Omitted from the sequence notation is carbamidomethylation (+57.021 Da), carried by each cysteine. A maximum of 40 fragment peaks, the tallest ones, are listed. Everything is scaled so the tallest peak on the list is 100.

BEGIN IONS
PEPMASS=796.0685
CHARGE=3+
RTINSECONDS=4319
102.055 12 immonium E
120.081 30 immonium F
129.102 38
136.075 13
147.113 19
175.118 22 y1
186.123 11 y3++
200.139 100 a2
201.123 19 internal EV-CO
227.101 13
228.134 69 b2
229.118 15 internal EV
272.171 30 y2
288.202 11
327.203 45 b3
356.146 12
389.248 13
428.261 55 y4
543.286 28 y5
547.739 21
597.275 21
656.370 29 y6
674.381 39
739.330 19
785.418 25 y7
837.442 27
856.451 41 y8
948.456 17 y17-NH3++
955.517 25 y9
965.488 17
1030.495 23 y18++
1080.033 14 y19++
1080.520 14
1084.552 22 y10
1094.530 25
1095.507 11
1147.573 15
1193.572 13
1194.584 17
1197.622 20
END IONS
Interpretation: NLVFEDNDNKLEVAELN(deam)GVPR
Chance of being right: 99%
Molecular formula: C103H164N28O37 | Calculated monoisotopic mass: 2385.1812 Da | Precursor mass error: +1.0 ppm | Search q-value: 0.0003 | Source protein: Plakophilin-2 (PKP2, Q99959) | Residues: 421-441 | Precursor neutral mass: 2385.184 Da | Order taken from the database: N1-L2, F4-L11

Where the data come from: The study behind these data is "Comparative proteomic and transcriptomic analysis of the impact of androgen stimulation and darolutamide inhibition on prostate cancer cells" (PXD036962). Derived from Homo sapiens. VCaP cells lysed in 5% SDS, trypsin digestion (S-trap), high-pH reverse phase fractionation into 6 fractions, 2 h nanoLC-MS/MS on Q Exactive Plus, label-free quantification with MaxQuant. Conditions of this sample: strain: VCaP; material: prostate cancer cell line. The peptides come from proteins digested with trypsin. MS instrument: Q Exactive Plus | fragmentation: HCD.